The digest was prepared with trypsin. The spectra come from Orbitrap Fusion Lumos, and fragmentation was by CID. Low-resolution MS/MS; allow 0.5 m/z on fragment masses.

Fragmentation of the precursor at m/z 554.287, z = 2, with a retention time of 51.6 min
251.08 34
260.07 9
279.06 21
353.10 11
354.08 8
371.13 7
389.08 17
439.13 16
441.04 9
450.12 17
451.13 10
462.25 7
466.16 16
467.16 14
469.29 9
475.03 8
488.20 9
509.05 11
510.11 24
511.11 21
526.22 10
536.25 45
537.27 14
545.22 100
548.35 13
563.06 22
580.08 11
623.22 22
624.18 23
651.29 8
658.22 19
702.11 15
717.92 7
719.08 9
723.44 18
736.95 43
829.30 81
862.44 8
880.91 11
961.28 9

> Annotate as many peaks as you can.
y2 260.07
y3 389.08
y4 488.20
y6 658.22
y8 829.30
b2 279.06
b4 450.12
b5 563.06
b7 719.08
b9 961.28
y3-H2O 371.13
b7-NH3 702.11
a2 251.08

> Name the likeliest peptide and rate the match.
DYGNLGVELK
Confidence: almost certain, 99%

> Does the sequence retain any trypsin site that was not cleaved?
The peptide contains none.

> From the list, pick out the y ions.
y2, y3, y4, y6 and y8.